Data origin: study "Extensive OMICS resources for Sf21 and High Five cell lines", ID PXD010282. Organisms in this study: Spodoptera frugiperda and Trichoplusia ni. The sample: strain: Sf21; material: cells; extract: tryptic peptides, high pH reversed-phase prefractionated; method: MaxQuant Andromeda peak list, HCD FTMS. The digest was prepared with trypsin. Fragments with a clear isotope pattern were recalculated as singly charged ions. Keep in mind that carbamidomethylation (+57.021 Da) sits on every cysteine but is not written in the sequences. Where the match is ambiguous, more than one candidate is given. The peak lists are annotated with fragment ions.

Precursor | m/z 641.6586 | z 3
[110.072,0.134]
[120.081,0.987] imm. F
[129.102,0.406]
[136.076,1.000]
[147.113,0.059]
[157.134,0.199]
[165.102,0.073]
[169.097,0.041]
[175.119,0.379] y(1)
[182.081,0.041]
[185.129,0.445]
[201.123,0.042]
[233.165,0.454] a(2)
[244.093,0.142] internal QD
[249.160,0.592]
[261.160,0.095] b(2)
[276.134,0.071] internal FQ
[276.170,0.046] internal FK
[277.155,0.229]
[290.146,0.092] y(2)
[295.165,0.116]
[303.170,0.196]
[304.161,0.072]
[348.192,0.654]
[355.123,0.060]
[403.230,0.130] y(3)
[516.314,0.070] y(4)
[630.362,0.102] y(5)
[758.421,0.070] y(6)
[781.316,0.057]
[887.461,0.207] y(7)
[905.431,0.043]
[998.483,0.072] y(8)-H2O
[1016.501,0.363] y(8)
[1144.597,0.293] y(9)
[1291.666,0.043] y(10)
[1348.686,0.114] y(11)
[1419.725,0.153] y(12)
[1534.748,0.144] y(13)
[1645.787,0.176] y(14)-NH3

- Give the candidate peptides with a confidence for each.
    LFQDAGFKEEQNLIDR - 99%